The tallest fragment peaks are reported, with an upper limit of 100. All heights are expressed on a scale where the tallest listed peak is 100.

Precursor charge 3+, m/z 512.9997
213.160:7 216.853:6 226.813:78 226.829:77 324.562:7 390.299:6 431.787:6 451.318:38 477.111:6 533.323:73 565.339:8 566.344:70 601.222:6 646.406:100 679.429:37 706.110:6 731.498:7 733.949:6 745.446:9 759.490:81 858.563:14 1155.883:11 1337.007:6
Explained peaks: 451.318 y1 +K[TMTpro]; 566.344 y2 +D; 679.429 y3 +L; 533.323 b2 +[TMTpro]-ID; 646.406 b3 +I; 759.490 b4 +L; 858.563 b5 +V; 390.299 a1; 731.498 a4; 213.160 internal LV
Suggested sequence: [TMTpro]-IDILVLDK[TMTpro]
Estimated probability: 0.99
Also possible: -
Precursor error: -0.7 ppm | Matched intensity: 65% | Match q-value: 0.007 | Protein match: Copper-transporting ATPase copA (copA, Q6ML02) | Protein positions: 417-424 | Species: Bdellovibrio bacteriovorus | Residues the ladder does not order: I1-D2

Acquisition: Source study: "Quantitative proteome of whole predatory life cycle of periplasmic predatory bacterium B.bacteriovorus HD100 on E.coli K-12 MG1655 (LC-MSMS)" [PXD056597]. The origin of the sample is Bdellovibrio bacteriovorus HD100. Experimental condition: strain: HD100 and K-12 MG1655; material: cell pellet; genotype: wild type; medium: Ca/HEPES buffer. Digestion of the proteins employed trypsin. Tandem mass spectra were obtained on Orbitrap Fusion Lumos.